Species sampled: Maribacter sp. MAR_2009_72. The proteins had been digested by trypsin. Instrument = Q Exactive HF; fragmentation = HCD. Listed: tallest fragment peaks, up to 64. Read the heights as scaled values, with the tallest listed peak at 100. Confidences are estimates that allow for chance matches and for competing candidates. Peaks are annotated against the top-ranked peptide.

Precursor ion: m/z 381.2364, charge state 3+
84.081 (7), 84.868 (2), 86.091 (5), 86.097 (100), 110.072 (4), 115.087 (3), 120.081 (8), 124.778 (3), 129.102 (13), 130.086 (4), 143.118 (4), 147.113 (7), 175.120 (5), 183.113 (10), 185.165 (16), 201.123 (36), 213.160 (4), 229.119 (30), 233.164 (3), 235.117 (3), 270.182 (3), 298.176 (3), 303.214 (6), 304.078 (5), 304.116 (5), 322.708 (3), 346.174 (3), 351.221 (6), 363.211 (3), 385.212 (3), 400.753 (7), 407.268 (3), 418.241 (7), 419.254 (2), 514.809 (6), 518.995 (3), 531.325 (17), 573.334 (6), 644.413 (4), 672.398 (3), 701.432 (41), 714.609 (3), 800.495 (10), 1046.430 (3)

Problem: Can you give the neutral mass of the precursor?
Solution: 1140.687 Da, obtained as 3 × (m/z − 1.00728).

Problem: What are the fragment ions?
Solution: K-NH3 immonium = 84.081; L/I immonium = 86.097; y1-H2O = 129.102; y1-NH3 = 130.086; y1 = 147.113; internal LV-CO = 185.165; a2 = 201.123; internal LV = 213.160; b2 = 229.119; internal LVG = 270.182; y2 = 303.214; y5^2+ = 322.708; y6^2+ = 351.221; y7^2+ = 400.753; y3 = 418.241; y9^2+ = 514.809; y4 = 531.325; y5 = 644.413; y6 = 701.432; y7 = 800.495

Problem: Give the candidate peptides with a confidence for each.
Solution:
#1 LDLVGLLDRK (0.99)

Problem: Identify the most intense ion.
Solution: It is L/I immonium at m/z 86.097: the immonium ion of leucine or isoleucine.

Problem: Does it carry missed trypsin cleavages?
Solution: The sequence shows 1: after R9.